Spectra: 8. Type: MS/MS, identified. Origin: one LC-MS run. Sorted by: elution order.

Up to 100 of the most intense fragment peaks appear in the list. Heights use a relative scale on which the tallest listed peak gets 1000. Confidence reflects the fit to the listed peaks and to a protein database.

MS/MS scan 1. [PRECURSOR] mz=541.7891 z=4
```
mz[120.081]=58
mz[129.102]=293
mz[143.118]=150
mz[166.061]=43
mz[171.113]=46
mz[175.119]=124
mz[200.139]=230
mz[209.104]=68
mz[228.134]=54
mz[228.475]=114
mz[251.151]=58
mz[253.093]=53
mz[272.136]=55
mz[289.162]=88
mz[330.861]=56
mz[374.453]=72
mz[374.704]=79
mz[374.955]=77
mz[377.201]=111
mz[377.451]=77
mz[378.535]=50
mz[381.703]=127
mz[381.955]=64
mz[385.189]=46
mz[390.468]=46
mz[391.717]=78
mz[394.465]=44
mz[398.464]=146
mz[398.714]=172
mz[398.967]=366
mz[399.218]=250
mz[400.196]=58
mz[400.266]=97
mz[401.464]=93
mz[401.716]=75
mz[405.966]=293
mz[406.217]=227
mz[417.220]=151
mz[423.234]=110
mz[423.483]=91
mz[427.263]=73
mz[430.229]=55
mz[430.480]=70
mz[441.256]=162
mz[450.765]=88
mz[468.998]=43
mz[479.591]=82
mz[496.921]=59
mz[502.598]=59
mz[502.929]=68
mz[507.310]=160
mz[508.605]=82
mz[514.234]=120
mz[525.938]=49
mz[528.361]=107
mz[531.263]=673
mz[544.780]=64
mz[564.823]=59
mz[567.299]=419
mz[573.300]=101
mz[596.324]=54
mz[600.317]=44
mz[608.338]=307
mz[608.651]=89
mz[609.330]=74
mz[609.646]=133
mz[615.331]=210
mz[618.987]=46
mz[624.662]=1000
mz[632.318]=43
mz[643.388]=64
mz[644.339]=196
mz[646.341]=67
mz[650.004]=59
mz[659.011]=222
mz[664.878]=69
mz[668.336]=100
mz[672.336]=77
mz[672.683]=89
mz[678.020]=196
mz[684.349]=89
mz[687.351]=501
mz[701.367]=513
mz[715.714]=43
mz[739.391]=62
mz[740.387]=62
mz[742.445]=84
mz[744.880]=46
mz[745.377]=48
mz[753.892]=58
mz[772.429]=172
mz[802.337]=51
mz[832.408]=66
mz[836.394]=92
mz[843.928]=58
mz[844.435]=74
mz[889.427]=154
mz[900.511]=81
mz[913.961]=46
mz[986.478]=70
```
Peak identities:
400.266 y3 +PRK
528.361 y4 +K
643.388 y5 +D
772.429 y6 +E
450.765 y7++ +K
507.310 y8++ +L
564.823 y9++ +D
608.338 y10++ +S
664.878 y11++ +L
843.928 y14++ +DNE
608.651 y15+++ +H
646.341 y16+++ +L
228.134 b2 +NL
836.394 b7
129.102 y1-H2O
200.139 a2
844.435 y14++ isotope
Rank 1: NLLHDNELSDLKEDKPRK
Reliability: 90%
PTMs: none
Calculated monoisotopic mass: 2163.1284 Da
Intensity explained: 17%
Cleavages seen: 12 of 17
Source protein: BRCA1-associated RING domain protein 1 (BARD1, Q99728)
Residues: 113-130

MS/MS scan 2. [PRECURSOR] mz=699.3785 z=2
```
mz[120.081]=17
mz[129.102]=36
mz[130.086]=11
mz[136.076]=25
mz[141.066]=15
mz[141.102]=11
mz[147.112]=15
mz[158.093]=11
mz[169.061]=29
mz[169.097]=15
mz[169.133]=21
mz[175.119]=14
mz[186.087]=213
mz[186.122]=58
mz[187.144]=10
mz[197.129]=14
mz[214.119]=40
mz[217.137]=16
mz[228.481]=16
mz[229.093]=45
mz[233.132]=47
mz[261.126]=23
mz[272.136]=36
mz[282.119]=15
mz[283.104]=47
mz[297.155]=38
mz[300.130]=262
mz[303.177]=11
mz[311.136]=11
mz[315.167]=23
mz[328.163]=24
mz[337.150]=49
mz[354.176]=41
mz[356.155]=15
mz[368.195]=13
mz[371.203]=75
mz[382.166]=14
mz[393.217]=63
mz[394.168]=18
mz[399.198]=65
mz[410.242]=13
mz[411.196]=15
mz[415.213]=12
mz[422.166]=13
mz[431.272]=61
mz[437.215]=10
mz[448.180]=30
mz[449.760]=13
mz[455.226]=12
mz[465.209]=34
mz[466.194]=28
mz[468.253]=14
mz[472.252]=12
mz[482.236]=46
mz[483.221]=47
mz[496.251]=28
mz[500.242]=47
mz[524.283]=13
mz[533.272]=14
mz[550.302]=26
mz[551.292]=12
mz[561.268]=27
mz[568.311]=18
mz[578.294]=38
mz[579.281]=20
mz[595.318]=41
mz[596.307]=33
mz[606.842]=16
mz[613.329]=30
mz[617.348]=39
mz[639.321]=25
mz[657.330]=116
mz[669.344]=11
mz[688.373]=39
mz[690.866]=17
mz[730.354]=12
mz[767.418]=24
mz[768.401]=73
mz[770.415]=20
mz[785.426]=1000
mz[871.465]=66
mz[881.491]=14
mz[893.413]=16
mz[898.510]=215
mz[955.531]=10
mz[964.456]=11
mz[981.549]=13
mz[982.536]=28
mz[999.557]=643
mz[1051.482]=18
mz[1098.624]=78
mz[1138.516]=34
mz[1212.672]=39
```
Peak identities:
147.112 y1 +K
999.557 y8
1098.624 y9 +V
300.130 b3 +NGQ
399.198 b4 +V
129.102 y1-H2O
130.086 y1-NH3
981.549 y8-H2O
982.536 y8-NH3
282.119 b3-H2O
283.104 b3-NH3
272.136 a3
371.203 a4
690.866 precursor-NH3++
455.226 internal-PDKN
Rank 1: NGQVIEPDKNRK
Reliability: 90%
PTMs: none
Calculated monoisotopic mass: 1396.7423 Da
Intensity explained: 28%
Cleavages seen: 3 of 11
Source protein: Zinc finger CCCH domain-containing protein 7A (ZC3H7A, Q8IWR0)
Residues: 718-729
Further peaks fit a co-eluting peptide: M(ox)LSSAYISDHMK (2+, m/z 699.82): b2 261.126, y3 415.213, y6 730.354, y7 893.413, y8 964.456, y9 1051.482, y10 1138.516

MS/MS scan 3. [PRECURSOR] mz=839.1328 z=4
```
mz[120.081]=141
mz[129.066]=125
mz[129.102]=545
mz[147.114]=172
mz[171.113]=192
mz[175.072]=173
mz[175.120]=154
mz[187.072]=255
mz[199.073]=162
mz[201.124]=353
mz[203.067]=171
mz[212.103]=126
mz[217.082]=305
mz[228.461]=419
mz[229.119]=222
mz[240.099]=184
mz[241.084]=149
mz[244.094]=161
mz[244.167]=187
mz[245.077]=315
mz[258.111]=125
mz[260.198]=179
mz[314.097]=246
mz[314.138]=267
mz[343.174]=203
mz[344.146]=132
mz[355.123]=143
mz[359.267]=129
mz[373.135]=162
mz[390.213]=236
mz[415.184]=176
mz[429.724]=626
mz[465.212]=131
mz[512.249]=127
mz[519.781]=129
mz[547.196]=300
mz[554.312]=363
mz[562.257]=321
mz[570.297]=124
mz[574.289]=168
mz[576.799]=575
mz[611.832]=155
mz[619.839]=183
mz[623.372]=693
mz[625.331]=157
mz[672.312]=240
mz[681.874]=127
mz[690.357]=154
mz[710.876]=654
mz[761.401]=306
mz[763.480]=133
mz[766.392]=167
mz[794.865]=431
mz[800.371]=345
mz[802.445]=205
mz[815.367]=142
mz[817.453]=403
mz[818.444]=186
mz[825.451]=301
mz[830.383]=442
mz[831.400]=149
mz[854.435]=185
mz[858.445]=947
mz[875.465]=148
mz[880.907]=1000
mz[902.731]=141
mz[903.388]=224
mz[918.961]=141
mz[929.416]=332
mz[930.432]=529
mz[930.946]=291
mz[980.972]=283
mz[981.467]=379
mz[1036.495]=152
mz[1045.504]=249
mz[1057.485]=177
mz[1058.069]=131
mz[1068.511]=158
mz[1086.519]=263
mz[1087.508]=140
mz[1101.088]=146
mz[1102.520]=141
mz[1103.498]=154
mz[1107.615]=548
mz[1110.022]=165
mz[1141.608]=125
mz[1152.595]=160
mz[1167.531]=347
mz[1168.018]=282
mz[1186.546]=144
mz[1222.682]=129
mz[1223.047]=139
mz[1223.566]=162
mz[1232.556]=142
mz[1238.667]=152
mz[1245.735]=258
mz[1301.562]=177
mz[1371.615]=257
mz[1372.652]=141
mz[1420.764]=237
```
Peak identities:
147.114 y1 +K
260.198 y2 +I
359.267 y3 +V
1107.615 y11
554.312 y11++
611.832 y12++ +D
1420.764 y14 +PT
710.876 y14++
761.401 y15++ +T
854.435 y17++ +GE
918.961 y18++ +E
187.072 b2 +GE
343.174 b3 +R
672.312 b6 +PTM
800.371 b7 +Q
929.416 b8 +E
465.212 b8++
1057.485 b9 +Q
1301.562 b11 +ED
129.102 y1-H2O
212.103 b4-NH3++
314.138 internal-PTD
355.123 internal-QED-H2O
373.135 internal-QED
415.184 internal-TPTD
Rank 1: GERPTMQEQEDSEEGETPTDPSAAHDGIVIK
Reliability: 99%
PTMs: none
Calculated monoisotopic mass: 3352.5001 Da
Intensity explained: 26%
Cleavages seen: 16 of 30
Source protein: Zinc finger protein 777 (ZNF777, Q9ULD5)
Residues: 340-370

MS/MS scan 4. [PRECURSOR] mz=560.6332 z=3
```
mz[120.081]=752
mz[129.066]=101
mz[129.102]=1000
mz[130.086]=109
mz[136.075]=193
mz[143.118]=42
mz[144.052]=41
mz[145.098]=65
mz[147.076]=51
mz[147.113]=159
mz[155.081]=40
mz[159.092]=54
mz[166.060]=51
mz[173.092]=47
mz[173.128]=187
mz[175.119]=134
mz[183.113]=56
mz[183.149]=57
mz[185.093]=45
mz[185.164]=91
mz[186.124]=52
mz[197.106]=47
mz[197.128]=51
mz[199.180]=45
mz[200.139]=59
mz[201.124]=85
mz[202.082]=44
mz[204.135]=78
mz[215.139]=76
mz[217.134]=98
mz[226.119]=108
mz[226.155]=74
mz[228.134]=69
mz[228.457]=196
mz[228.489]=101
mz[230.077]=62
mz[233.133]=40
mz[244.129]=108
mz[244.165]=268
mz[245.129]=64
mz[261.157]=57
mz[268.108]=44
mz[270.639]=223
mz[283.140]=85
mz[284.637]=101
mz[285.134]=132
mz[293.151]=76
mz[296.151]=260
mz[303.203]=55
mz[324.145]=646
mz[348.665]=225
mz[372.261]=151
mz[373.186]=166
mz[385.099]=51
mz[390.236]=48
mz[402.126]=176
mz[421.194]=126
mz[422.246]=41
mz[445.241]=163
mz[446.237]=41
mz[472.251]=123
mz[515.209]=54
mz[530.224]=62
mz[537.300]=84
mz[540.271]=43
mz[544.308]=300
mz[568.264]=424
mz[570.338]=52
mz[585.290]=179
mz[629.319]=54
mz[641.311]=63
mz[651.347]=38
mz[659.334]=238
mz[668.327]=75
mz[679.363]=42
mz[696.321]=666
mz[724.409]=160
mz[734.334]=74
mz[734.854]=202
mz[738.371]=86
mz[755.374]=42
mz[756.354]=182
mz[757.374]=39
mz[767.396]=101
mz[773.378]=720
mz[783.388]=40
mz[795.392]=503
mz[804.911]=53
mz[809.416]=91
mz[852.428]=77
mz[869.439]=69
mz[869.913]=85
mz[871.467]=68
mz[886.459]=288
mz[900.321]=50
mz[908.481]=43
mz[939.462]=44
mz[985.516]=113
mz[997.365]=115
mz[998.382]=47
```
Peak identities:
147.113 y1 +K
204.135 y2 +G
303.203 y3 +V
390.236 y4 +S
537.300 y5 +F
651.347 y6 +N
738.371 y7 +S
809.416 y8 +A
173.092 b2 +AT
570.338 b5 +LRQ
724.409 b7 +PG
871.467 b8 +F
767.396 b15++
129.102 y1-H2O
130.086 y1-NH3
186.124 y2-H2O
939.462 y9-NH3
155.081 b2-H2O
145.098 a2
120.081 imm. F
Rank 1: ATLRQPGFASNFSVGK
Reliability: 99%
PTMs: none
Calculated monoisotopic mass: 1678.8791 Da
Intensity explained: 23%
Cleavages seen: 11 of 15
Source protein: Tudor domain-containing protein 7 (TDRD7, Q8NHU6)
Residues: 121-136

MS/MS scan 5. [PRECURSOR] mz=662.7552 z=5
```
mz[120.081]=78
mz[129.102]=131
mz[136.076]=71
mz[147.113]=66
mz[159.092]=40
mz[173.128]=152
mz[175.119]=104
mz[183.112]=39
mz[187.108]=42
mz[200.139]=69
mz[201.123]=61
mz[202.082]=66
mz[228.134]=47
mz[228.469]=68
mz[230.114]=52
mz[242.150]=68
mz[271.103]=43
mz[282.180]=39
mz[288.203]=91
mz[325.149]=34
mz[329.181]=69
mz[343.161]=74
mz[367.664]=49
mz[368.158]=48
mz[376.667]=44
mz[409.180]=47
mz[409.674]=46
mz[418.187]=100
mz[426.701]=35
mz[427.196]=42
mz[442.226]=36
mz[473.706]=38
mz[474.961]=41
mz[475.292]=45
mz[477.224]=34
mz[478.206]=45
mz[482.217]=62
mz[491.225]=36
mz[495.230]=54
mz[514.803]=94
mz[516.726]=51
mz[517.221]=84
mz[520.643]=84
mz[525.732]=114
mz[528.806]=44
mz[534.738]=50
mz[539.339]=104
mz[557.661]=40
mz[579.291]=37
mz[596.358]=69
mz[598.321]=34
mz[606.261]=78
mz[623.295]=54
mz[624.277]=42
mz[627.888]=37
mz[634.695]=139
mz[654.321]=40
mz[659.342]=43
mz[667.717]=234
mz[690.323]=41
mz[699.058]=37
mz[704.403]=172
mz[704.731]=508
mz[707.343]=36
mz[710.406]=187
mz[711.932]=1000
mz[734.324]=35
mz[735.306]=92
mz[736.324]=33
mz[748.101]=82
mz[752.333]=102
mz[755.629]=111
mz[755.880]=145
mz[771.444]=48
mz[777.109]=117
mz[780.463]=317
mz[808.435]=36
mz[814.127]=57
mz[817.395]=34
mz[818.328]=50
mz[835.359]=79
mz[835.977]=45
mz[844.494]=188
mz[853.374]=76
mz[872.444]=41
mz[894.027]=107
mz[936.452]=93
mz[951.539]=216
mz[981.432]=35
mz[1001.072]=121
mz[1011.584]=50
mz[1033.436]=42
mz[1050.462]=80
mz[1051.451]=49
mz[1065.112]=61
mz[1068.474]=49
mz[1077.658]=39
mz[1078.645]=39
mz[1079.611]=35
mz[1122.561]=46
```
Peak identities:
175.119 y1 +R
514.803 y8++
627.888 y10++ +LI
711.932 y12++ +PA
474.961 y12+++
780.463 y13++ +H
520.643 y13+++
844.494 y14++ +Q
894.027 y15++ +V
596.358 y15+++
951.539 y16++ +D
634.695 y16+++
1001.072 y17++ +V
667.717 y17+++
1065.112 y18++ +Q
710.406 y18+++
748.101 y19+++ +I
777.109 y20+++ +S
230.114 b2 +QT
495.230 b4 +HQ
623.295 b5 +Q
752.333 b6 +E
376.667 b6++
853.374 b7 +T
427.196 b7++
981.432 b8 +Q
491.225 b8++
1068.474 b9 +S
534.738 b9++
1011.584 y8-NH3
835.977 y14-NH3++
477.224 b4-H2O
478.206 b4-NH3
606.261 b5-NH3
734.324 b6-H2O
735.306 b6-NH3
367.664 b6-H2O++
368.158 b6-NH3++
835.359 b7-H2O
418.187 b7-H2O++
482.217 b8-H2O++
1050.462 b9-H2O
1051.451 b9-NH3
525.732 b9-H2O++
659.342 precursor-NH3^5
173.128 internal-SI-CO
183.112 internal-SI-H2O
200.139 internal-QV-CO
201.123 internal-SI
228.134 internal-QV
242.150 internal-IQ
282.180 internal-PAL
329.181 internal-QSI
343.161 internal-QVD
136.076 imm. Y
475.292 y12+++ isotope
Rank 1: QTHQQETQSIQVDVQHPALIPVLRPYQR
Reliability: 99%
PTMs: none
Calculated monoisotopic mass: 3308.7378 Da
Intensity explained: 65%
Cleavages seen: 17 of 27
Source protein: E3 ubiquitin-protein ligase SHPRH (SHPRH, Q149N8)
Residues: 282-309

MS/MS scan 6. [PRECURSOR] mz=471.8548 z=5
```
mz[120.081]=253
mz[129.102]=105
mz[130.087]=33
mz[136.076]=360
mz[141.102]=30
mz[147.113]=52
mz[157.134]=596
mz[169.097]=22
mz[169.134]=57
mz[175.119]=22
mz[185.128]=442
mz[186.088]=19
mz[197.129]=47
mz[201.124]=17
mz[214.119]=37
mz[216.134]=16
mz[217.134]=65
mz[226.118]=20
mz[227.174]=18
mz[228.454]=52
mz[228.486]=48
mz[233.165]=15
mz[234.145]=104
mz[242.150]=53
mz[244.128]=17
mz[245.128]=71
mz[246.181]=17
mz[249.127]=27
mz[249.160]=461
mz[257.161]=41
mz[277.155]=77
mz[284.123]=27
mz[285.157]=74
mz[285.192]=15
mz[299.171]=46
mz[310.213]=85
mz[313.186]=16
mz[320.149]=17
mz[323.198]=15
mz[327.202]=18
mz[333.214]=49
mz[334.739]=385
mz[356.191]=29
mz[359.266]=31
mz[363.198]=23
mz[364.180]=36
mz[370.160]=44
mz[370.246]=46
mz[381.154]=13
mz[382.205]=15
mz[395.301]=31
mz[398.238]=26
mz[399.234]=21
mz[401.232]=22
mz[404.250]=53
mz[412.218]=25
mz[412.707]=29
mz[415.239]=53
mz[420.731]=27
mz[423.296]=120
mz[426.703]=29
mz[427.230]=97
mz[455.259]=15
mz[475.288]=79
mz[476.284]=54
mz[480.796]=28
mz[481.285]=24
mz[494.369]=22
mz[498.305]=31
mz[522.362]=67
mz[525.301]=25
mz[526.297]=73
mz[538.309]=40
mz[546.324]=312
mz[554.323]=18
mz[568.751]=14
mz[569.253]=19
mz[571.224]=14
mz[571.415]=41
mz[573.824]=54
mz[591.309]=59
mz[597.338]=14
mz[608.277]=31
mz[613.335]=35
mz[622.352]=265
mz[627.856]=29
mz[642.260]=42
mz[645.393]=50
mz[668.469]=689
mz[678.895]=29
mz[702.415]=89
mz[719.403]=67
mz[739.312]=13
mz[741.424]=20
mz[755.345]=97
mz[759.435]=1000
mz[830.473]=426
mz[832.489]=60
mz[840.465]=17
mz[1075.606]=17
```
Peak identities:
175.119 y1 +R
363.198 y3 +TS
476.284 y4 +L
591.309 y5 +D
719.403 y6 +K
832.489 y7 +L
480.796 y8++ +K
1075.606 y9 +D
538.309 y9++
573.824 y10++ +A
622.352 y11++ +P
415.239 y11+++
678.895 y12++ +I
571.224 b5
642.260 b6 +A
755.345 b7 +L
426.703 b8++ +P
245.128 y2-NH3
120.081 imm. F
Rank 1: FNGHDALPFIPADKLKDLTSR
Reliability: 90%
PTMs: none
Calculated monoisotopic mass: 2354.2383 Da
Intensity explained: 15%
Cleavages seen: 15 of 20
Source protein: Histone-lysine N-methyltransferase NSD2 (NSD2, O96028)
Residues: 65-85

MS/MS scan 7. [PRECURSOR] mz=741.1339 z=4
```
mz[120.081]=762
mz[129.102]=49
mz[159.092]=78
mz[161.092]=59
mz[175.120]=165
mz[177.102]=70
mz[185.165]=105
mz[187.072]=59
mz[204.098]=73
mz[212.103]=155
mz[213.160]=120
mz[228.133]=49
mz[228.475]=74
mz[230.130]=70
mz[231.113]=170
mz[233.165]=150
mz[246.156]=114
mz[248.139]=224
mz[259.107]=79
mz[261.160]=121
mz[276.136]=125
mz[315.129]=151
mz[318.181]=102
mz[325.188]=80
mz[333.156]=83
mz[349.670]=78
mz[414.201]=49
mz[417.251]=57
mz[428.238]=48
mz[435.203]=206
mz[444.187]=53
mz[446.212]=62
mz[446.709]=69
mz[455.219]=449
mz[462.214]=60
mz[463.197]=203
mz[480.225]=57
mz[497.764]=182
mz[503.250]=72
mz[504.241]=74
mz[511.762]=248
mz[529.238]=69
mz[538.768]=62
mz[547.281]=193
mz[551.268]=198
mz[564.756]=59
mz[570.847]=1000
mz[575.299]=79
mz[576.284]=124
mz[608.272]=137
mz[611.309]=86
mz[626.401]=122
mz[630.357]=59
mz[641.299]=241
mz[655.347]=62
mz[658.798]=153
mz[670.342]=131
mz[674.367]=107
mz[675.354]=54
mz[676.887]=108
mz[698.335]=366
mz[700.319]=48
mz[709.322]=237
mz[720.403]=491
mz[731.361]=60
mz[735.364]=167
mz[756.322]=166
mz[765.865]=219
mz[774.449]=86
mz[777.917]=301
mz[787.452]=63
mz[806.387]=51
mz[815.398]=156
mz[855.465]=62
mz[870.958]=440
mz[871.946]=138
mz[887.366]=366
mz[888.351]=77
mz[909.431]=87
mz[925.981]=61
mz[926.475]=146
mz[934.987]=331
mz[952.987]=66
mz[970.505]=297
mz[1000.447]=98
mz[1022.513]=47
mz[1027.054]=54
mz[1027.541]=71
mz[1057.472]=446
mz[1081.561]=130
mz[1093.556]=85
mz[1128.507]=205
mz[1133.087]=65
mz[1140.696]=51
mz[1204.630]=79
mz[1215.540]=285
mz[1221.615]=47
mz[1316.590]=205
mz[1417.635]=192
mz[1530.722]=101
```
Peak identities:
175.120 y1 +R
774.449 y6
1140.696 y9 +PLR
570.847 y9++
676.887 y11++ +PD
720.403 y12++ +S
777.917 y13++ +D
870.958 y14++ +W
934.987 y15++ +Q
970.505 y16++ +A
1027.054 y17++ +L
551.268 b4
276.136 b4++
698.335 b5 +F
349.670 b5++
909.431 b7 +PN
455.219 b7++
1022.513 b8 +L
511.762 b8++
1093.556 b9 +A
547.281 b9++
1221.615 b10 +Q
611.309 b10++
925.981 y15-H2O++
926.475 y15-NH3++
446.212 b7-H2O++
446.709 b7-NH3++
503.250 b8-NH3++
538.768 b9-NH3++
670.342 a5
212.103 internal-PN
228.133 internal-NL
233.165 internal-FL-CO
261.160 internal-FL
325.188 internal-PNL
120.081 imm. F
159.092 imm. W
Rank 1: QREHFPNLAQWDSPDPLRPLEFLR
Reliability: 95%
PTMs: none
Calculated monoisotopic mass: 2960.5046 Da
Intensity explained: 49%
Cleavages seen: 12 of 23
Source protein: FLYWCH-type zinc finger-containing protein 1 (FLYWCH1, Q4VC44)
Residues: 579-602
Further peaks fit a co-eluting peptide: QFGFIVLTTSAGIMDHEEAR (3+, m/z 741.37): y2 246.156, b3 333.156, b4 480.225, y4 504.241, y5 641.299, y6 756.322, y7 887.366, y8 1000.447, y9 1057.472, y10 1128.507, y11 1215.540, y12 1316.590, y13 1417.635, y14 1530.722

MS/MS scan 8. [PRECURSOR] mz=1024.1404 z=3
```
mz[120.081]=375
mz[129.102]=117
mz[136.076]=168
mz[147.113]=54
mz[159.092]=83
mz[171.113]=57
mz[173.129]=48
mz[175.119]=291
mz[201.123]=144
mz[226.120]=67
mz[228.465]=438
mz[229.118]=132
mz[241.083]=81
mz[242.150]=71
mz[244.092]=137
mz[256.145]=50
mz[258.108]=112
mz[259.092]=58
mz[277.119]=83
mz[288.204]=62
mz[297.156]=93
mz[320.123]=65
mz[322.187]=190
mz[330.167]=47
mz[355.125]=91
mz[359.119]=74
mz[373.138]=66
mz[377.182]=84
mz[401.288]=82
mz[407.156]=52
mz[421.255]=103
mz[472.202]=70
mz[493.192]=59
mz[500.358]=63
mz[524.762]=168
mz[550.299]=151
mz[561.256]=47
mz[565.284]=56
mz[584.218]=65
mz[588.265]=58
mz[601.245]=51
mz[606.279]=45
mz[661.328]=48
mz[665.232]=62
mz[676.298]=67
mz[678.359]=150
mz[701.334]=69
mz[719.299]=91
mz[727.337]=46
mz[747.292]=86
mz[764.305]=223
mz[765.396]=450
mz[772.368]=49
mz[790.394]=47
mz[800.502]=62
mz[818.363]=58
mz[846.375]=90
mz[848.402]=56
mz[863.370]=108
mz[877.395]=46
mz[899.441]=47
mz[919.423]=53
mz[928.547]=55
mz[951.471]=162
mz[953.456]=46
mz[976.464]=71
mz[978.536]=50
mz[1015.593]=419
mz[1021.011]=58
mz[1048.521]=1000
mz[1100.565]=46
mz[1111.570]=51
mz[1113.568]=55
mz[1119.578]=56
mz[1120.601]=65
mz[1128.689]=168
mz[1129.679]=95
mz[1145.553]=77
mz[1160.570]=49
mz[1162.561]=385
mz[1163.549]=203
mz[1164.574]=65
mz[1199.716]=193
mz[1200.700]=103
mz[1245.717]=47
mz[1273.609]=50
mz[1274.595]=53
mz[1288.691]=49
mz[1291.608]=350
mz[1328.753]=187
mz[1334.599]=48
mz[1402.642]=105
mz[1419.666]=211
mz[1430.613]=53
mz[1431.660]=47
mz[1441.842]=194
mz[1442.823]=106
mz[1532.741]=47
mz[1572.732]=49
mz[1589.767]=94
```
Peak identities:
175.119 y1 +R
322.187 y2 +F
421.255 y3 +V
550.299 y4 +E
678.359 y5 +Q
765.396 y6 +S
951.471 y7 +W
1048.521 y8 +P
524.762 y8++
1162.561 y9 +N
1291.608 y10 +E
1419.666 y11 +Q
1532.741 y12 +L
1589.767 y13 +G
229.118 b2 +VE
601.245 b5 +EEN
764.305 b6 +Y
863.370 b7 +V
976.464 b8 +L
661.328 y5-NH3
1145.553 y9-NH3
1273.609 y10-H2O
1274.595 y10-NH3
1402.642 y11-NH3
701.334 y11-H2O++
1572.732 y13-NH3
584.218 b5-NH3
747.292 b6-NH3
201.123 a2
330.167 a3
171.113 internal-GL
241.083 internal-EE-H2O
242.150 internal-LQ
244.092 internal-EN
258.108 internal-QE
259.092 internal-EE
320.123 internal-DFG
355.125 internal-EEN-H2O
359.119 internal-DQD
373.138 internal-EEN
377.182 internal-NYV
407.156 internal-ENY
472.202 internal-LDQD
727.337 internal-PWSQEV
120.081 imm. F
136.076 imm. Y
159.092 imm. W
Rank 1: VEEENYVLDQDFGLQENPWSQEVFR
Reliability: 99%
PTMs: none
Calculated monoisotopic mass: 3069.3992 Da
Intensity explained: 59%
Cleavages seen: 18 of 24
Source protein: Zinc finger and SCAN domain-containing protein 30 (ZSCAN30, Q86W11)
Residues: 24-48

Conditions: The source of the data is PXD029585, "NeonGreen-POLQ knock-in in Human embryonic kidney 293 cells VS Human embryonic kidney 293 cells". Species: Homo sapiens. The proteins were cleaved with trypsin. Data were collected with HCD fragmentation on Orbitrap Exploris 480.